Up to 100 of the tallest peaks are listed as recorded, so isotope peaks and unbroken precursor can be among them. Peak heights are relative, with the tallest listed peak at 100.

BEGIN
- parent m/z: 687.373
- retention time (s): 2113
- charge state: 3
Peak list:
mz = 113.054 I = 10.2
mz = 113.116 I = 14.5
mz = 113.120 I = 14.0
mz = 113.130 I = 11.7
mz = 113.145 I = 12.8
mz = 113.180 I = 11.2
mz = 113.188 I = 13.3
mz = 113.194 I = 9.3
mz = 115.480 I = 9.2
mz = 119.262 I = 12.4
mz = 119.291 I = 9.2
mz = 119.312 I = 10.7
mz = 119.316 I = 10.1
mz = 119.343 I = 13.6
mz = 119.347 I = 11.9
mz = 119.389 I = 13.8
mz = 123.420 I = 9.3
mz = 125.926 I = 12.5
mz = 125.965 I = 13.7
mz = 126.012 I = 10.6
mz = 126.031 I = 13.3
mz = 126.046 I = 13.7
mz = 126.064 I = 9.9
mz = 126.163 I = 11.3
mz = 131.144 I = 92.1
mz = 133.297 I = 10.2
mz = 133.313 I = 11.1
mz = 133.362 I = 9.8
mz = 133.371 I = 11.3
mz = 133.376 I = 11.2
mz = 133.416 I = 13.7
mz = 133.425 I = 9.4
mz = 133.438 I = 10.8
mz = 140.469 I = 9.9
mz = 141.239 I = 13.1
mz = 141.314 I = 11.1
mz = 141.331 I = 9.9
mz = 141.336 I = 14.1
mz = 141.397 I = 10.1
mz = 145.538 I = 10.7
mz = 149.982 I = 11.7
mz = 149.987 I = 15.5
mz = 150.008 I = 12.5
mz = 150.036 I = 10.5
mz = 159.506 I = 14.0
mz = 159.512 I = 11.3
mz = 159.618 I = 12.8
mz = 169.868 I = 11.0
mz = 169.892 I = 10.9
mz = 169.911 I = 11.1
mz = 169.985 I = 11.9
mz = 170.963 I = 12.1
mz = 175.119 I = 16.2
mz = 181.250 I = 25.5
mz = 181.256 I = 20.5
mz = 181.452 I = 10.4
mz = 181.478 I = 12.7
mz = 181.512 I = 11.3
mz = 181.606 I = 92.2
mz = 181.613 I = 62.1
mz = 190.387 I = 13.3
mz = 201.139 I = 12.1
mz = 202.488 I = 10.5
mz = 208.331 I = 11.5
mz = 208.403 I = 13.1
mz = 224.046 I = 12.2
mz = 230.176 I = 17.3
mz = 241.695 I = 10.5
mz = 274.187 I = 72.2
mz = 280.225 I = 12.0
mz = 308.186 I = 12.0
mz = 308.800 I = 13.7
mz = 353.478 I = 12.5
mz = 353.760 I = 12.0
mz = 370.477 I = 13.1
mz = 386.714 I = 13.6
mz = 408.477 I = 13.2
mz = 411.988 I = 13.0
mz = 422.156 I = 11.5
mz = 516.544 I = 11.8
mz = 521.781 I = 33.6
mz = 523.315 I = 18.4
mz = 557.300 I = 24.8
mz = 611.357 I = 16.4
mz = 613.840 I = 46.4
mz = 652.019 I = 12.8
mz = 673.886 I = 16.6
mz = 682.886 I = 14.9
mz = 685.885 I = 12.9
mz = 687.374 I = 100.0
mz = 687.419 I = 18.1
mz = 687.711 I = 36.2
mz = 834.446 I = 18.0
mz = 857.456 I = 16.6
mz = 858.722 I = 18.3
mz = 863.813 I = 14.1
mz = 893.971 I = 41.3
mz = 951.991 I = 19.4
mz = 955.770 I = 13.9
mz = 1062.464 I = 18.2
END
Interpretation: [+229.1629]-QREEAAQALFALNDVR (90%)
Modified residues: a TMT 6/10/11-plex tag on the N-terminus | Molecular formula: C86[13C]4H147N26[15N]O28 | Cleavages seen: 6 of 15 | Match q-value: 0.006 | Protein match: tRNA(Met) cytidine acetyltransferase TmcA (tmcA, P76562) | Protein positions: 641-656 | Organism: Escherichia coli | Observed mass: 2059.097 Da | Residues the ladder does not order: Q1-E4, A5-Q7, F10-D14
Explained peaks: 175.119 y1 +R | 274.187 y2 +V | 834.446 y7 | 386.714 b4^2 | 521.781 b7^2 +AAQ | 557.300 b8^2 +A | 613.840 b9^2 +L | 893.971 b14^2 | 687.374 precursor^3 | 131.144 reporter | 687.711 precursor^3+i

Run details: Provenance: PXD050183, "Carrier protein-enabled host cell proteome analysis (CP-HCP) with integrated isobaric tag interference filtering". The sample was sourced from Escherichia coli. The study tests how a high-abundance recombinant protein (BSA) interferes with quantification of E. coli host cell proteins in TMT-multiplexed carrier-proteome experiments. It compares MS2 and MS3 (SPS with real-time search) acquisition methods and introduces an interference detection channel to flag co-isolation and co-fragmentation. Conditions of this sample: strain: DH5-alpha; material: cell lysate digest; medium: LB broth. Protease used: trypsin. For these measurements the instrument was Orbitrap Fusion and fragmentation was done by HCD.